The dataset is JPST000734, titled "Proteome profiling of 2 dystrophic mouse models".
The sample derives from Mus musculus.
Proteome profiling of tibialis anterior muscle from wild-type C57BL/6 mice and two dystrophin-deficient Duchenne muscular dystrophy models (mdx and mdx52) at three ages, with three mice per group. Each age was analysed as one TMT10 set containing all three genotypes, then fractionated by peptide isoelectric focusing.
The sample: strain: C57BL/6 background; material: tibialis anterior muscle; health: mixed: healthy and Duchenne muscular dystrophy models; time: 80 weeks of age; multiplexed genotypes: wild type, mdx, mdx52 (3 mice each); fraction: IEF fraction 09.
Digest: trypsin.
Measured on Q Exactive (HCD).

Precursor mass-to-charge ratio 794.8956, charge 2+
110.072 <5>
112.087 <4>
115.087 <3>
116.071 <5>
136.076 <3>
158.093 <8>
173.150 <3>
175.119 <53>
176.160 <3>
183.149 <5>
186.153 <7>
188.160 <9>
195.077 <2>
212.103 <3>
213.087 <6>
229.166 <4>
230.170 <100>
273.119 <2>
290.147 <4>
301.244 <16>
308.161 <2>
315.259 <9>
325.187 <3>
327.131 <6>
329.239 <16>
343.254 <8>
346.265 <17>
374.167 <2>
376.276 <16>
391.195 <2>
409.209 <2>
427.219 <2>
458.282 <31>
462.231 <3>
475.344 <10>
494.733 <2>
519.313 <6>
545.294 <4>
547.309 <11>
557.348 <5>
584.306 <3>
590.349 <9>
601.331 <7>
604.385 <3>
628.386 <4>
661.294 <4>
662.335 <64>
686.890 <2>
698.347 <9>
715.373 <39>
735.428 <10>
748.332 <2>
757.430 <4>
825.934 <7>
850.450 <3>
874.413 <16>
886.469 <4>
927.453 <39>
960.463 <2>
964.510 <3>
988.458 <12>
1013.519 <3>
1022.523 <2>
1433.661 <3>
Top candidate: [TMT6plex]-VW[Dioxidation]DPDNPLTDR (probable, 90%)
Mods: a TMT 6/10/11-plex tag on the N-terminus and dioxidation on W2; Molecular formula: C66[13C]4H106N17[15N]O24; Calculated monoisotopic mass: 1587.7732 Da; Share of listed intensity explained: 66%; Backbone bonds with an ion: 8 of 10; Protein: Metastasis-associated protein MTA2 (Mta2, Q9R190); Residues: 178-188; Protein's organism: Mus musculus; Residues whose order the peaks leave open: P4-D5, P7-L8
Matched peaks:
| m/z | ion |
|---|---|
| 112.087 | immonium R-NH3 |
| 158.093 | y1-NH3 |
| 175.119 | y1 |
| 212.103 | internal-NP |
| 213.087 | internal-DP |
| 230.170 | whole tag |
| 273.119 | y2-NH3 |
| 290.147 | y2 |
| 301.244 | a1 |
| 325.187 | internal-NPL |
| 327.131 | internal-PDN |
| 329.239 | b1 |
| 374.167 | y3-NH3 |
| 391.195 | y3 |
| 427.219 | internal-PLTD |
| 519.313 | a2 |
| 547.309 | b2 |
| 584.306 | y5-NH3 |
| 601.331 | y5 |
| 662.335 | b3 |
| 698.347 | y6-NH3 |
| 715.373 | y6 |
| 874.413 | b5 |
| 927.453 | y8 |
| 960.463 | a6 |
| 988.458 | b6 |